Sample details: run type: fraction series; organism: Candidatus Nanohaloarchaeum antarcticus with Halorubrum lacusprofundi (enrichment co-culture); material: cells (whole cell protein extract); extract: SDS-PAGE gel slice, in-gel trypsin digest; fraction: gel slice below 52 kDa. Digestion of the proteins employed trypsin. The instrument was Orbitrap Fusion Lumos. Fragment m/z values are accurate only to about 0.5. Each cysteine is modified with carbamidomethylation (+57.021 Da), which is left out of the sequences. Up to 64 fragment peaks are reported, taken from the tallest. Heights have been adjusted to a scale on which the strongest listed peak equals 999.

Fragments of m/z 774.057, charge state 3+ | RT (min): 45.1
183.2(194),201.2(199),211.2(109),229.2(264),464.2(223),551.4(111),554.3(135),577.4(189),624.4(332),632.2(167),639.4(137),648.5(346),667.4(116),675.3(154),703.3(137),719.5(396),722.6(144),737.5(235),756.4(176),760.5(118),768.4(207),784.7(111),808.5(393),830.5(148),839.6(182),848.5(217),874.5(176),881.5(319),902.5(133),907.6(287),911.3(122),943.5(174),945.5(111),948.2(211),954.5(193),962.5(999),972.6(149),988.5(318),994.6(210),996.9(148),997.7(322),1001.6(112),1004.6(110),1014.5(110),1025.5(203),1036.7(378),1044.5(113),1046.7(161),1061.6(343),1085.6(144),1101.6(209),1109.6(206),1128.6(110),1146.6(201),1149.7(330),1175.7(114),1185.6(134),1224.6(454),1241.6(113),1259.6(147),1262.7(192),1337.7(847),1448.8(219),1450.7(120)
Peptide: GTPGFSGADLENLVNEAALFAAR
Conf.: 0.90
Calculated monoisotopic mass: 2319.1495 Da
Explained intensity: 30%
Measured neutral mass: 2319.149 Da
Order not shown by the fragments: G1-G4, F5-A8, D9-N12, F20-R23
Identified fragments: [(229.2, "y2-NH3"), (464.2, "y4"), (577.4, "y5"), (648.5, "y6"), (675.3, "b8"), (719.5, "y7"), (768.4, "parent-H2O(3+)"), (830.5, "y8-H2O"), (848.5, "y8"), (945.5, "y9-NH3"), (962.5, "y9"), (1004.6, "y19(2+)"), (1014.5, "b11-H2O"), (1061.6, "y10"), (1146.6, "b12"), (1241.6, "b13-H2O"), (1259.6, "b13")]